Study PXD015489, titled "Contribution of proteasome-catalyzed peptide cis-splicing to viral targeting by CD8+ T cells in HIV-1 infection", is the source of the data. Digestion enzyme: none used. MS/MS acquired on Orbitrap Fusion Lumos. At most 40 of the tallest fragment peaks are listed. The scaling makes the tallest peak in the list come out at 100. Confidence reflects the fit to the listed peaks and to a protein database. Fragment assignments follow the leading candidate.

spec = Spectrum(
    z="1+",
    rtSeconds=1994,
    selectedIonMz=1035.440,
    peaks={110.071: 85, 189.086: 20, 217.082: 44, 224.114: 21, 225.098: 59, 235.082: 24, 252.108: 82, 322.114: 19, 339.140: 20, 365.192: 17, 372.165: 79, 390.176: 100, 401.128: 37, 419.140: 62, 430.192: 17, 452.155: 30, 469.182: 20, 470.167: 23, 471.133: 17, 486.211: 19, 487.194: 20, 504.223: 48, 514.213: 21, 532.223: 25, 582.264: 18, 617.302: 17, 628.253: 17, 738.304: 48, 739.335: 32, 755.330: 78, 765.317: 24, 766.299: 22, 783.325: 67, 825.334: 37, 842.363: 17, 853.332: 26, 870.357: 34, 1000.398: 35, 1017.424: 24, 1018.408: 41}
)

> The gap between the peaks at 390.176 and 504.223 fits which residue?
The spacing of 114.047 matches asparagine (N), whose residue mass is 114.043.

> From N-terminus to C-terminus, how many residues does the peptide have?
9 residues.

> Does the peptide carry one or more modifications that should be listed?
No, there is none to report.

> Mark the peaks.
y3 390.18; y4 504.22; y5 617.30; b2 217.08; b4 419.14; b5 532.22; b7 783.33; b8 870.36; y3-H2O 372.17; y4-H2O 486.21; y4-NH3 487.19; b4-H2O 401.13; b5-H2O 514.21; b6-H2O 628.25; b7-H2O 765.32; b7-NH3 766.30; b8-NH3 853.33; a2 189.09; a7 755.33; a8 842.36; parent-H2O 1017.42; parent-NH3 1018.41; internal NH-CO 224.11; internal HS 225.10; internal NH 252.11; internal NHS 339.14; internal LNH 365.19; internal SDLN 430.19; imm(H) 110.07

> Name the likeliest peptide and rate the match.
SESDLNHSF
Posterior probability: 99%

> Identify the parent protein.
Ubiquitin-conjugating enzyme E2 J1 (UBE2J1, Q9Y385), residues 197 to 205.

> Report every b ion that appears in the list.
b2, b4, b5, b7 and b8.

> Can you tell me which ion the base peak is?
Ion: y3. m/z: 390.176. Corresponds to the last 3 residues (HSF), charge 1+.

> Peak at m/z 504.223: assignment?
Identity of m/z 504.223: y4 - the last 4 residues (NHSF), charge 1+.